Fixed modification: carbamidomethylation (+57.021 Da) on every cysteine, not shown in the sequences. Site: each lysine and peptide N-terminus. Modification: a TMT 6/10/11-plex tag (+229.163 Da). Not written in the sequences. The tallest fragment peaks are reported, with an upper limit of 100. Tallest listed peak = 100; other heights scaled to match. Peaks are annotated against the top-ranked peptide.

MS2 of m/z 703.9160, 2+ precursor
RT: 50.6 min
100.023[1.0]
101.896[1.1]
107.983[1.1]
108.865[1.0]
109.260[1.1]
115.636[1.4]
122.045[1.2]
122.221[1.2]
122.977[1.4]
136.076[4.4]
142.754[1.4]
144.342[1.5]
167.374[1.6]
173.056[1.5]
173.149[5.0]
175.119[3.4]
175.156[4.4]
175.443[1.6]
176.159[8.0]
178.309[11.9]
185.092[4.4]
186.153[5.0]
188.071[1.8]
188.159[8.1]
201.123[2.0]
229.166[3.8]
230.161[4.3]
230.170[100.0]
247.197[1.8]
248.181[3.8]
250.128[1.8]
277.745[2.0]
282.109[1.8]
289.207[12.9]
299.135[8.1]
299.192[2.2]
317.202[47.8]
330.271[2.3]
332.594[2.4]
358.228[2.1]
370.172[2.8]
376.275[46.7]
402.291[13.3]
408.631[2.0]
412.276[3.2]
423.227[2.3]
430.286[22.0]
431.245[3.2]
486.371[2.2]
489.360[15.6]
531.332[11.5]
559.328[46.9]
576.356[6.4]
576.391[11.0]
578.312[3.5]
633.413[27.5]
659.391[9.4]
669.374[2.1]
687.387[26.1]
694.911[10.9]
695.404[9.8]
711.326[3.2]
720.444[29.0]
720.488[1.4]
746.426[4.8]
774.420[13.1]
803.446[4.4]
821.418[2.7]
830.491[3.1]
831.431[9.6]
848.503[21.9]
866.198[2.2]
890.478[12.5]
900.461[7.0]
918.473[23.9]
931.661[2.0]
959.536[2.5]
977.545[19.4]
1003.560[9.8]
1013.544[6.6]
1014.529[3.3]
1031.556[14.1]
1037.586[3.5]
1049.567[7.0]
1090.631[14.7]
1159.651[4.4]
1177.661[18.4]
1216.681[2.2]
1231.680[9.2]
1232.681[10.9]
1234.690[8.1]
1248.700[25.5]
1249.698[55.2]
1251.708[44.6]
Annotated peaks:
m/z 376.275: y1
m/z 489.360: y2
m/z 576.391: y3
m/z 633.413: y4
m/z 720.444: y5
m/z 848.503: y6
m/z 977.545: y7
m/z 1090.631: y8
m/z 317.202: b1
m/z 430.286: b2
m/z 559.328: b3
m/z 687.387: b4
m/z 774.420: b5
m/z 918.473: b7
m/z 1031.556: b8
m/z 830.491: y6-H2O
m/z 959.536: y7-H2O
m/z 412.276: b2-H2O
m/z 669.374: b4-H2O
m/z 900.461: b7-H2O
m/z 1013.544: b8-H2O
m/z 1014.529: b8-NH3
m/z 289.207: a1
m/z 402.291: a2
m/z 531.332: a3
m/z 659.391: a4
m/z 746.426: a5
m/z 890.478: a7
m/z 1003.560: a8
m/z 694.911: prec-H2O++
m/z 695.404: prec-NH3++
m/z 201.123: internal-SL
m/z 230.170: intact tag
Hits:
- SLEQSGSLK (very high)
PTMs: only the fixed ones
Calculated monoisotopic mass: 1405.8182 Da
Precursor error: -0.6 ppm
Share of listed intensity explained: 63%
Bonds covered: 8 of 8
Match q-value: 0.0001
Protein match: Lambda-crystallin homolog (Cryl1, Q99KP3)
Species: Mus musculus
Order not shown by the fragments: none

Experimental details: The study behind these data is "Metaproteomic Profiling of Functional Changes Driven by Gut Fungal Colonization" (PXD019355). Origin (species): Mus musculus. Gnotobiotic mice were colonized with a bacterial consortium, a fungal consortium, both, or kept germ-free to study how gut fungi change the host proteome. Jejunal tissue was analysed with TMT 6-plex labelling, with several samples mixed in each run. Experimental condition: material: jejunal tissue. The digest was prepared with trypsin. The instrument in this experiment was Orbitrap Fusion Lumos; ions were fragmented by HCD.